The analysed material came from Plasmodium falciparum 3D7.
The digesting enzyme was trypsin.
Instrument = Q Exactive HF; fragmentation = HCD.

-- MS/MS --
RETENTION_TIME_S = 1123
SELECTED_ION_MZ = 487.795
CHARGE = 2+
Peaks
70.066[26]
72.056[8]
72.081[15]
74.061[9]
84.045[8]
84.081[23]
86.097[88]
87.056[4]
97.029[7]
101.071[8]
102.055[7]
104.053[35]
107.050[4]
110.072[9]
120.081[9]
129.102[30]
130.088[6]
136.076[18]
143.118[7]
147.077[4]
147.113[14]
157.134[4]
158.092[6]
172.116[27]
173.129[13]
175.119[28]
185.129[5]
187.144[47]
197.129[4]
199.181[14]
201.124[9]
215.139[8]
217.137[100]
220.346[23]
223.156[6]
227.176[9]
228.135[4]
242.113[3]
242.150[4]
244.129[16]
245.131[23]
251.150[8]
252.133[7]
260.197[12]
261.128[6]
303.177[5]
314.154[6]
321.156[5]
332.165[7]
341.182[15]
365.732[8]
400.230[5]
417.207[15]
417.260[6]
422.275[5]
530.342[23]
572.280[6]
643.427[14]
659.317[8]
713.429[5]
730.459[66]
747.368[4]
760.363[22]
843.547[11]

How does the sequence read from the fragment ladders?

Precursor m/z = 487.795, charge = 2+, neutral mass = 973.575 Da.

The y series goes from the C-terminus, and its starting value is water plus a proton (19.018):
y1 175.119: +156.101 = R
y3 417.260: +242.141 = a gap consistent with E + L/I, or K + N
y4 530.342: +113.082 = L/I
y5 643.427: +113.085 = L/I
y6 730.459: +87.032 = S
y7 843.547: +113.088 = L/I
From the final y ion to the whole peptide (MH+): 131.04 = M

b ions, from the N-terminus, starting at a proton (1.007):
b2 245.131: +244.124 = a gap consistent with F + P, or L/I + M
b3 332.165: +87.034 = S

Putting the steps together: MLSLL(242.141 Da)R. This is not a full sequence. L is written for L/I.

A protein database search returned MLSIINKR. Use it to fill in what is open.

NK accounts for the 242.141 gap (calc. 242.138).
The whole peptide comes to 973.574 Da, against 973.575 measured.

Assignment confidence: 99%
Identified fragments: y1 (175.119) | y3 (417.260) | y4 (530.342) | y5 (643.427) | y6 (730.459) | y6++ (365.732) | y7 (843.547) | y7++ (422.275) | b2 (245.131) | b3 (332.165) | y1-NH3 (158.092) | y3-NH3 (400.230) | y6-NH3 (713.429) | b3-H2O (314.154) | a2 (217.137) | internal LS-CO (173.129) | internal II-CO (199.181) | internal LS (201.124) | internal II (227.176) | internal IN (228.135) | Imm-K-NH3 (84.081) | Imm-L/I (86.097) | Imm-N (87.056) | Imm-M (104.053)